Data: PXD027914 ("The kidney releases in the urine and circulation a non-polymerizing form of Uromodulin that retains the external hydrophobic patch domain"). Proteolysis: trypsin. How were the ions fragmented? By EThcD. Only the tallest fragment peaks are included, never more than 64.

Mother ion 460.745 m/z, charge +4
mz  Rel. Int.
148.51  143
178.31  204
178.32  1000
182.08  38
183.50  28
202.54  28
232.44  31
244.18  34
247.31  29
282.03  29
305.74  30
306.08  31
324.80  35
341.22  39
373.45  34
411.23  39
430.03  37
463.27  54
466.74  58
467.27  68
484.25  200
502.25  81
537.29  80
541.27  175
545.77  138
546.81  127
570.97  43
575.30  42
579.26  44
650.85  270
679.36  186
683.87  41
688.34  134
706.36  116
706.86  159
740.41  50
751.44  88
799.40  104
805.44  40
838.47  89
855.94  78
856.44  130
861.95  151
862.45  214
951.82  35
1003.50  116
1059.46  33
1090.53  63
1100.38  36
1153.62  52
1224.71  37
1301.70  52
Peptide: TEVHGFMLASALHWLK (99%)
Mods: none
Elemental formula: C86H130N22O21S
Monoisotopic mass: 1838.9502 Da
Residues whose order the peaks leave open: V3-H4, M7-L8, A11-H13
Fragment assignments: 463.27 y8++; 805.44 y14++; 537.29 y14+++; 244.18 z2; 751.44 z6; 838.47 z7; 1153.62 z10; 650.85 z11++; 679.36 z12++; 861.95 z15++; 484.25 c4; 541.27 c5; 688.34 c6; 466.74 c8++; 1003.50 c9; 502.25 c9++; 1090.53 c10; 545.77 c10++; 706.36 c13++; 799.40 c14++; 855.94 c15++; 570.97 c15+++; 1301.70 z11+H; 706.86 c13++ isotope; 856.44 c15++ isotope; 862.45 z15++ isotope